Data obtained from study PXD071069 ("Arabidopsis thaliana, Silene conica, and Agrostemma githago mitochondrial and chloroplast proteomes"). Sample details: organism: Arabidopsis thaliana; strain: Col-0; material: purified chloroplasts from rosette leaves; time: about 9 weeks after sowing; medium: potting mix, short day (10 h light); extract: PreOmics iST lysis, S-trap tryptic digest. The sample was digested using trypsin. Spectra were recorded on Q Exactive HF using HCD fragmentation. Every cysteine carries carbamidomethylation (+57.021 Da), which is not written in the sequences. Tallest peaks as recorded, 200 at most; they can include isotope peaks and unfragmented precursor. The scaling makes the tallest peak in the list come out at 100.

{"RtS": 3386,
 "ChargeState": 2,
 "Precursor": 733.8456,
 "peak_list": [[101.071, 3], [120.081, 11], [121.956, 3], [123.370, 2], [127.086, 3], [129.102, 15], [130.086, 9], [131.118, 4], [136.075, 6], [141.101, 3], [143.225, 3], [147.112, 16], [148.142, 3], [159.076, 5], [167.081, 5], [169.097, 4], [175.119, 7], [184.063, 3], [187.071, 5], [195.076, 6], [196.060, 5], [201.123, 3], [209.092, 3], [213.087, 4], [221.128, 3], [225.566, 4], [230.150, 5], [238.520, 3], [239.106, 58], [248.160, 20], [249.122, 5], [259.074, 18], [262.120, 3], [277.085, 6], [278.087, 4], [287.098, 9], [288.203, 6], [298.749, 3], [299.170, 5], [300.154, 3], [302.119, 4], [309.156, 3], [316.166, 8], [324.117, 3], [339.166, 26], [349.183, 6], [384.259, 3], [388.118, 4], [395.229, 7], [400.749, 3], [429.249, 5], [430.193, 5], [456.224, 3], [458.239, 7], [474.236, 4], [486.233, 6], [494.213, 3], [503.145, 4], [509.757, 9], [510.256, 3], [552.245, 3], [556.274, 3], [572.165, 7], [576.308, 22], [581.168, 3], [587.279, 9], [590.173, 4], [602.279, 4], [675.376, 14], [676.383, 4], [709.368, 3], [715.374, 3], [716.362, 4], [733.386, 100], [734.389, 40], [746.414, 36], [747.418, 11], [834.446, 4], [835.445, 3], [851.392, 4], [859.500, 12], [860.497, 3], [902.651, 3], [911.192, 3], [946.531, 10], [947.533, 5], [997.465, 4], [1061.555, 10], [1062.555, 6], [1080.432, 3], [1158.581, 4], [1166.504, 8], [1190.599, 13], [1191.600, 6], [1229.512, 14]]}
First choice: EM(ox)EDSIAVNLSSR
Confidence: 0.99
Mods: oxidation on M2
Formula: C58H99N17O25S
Theoretical neutral mass: 1465.6719 Da
Observed mass: 1465.677 Da
Residues whose order the peaks leave open: E1-M2, N9-L10
Matched peaks:
| m/z | ion |
|---|---|
| 175.119 | y1+ |
| 349.183 | y3+ |
| 576.308 | y5+ |
| 675.376 | y6+ |
| 746.414 | y7+ |
| 859.500 | y8+ |
| 946.531 | y9+ |
| 1061.555 | y10+ |
| 1190.599 | y11+ |
| 277.085 | b2+ |
| 213.087 | b2-CH4SO+ |
| 259.074 | b2-H2O+ |
| 388.118 | b3-H2O+ |
| 503.145 | b4-H2O+ |
| 590.173 | b5-H2O+ |
| 676.383 | y6+ M+1 |
| 747.418 | y7+ M+1 |
| 860.497 | y8+ M+1 |
| 947.533 | y9+ M+1 |
| 1062.555 | y10+ M+1 |
| 1191.600 | y11+ M+1 |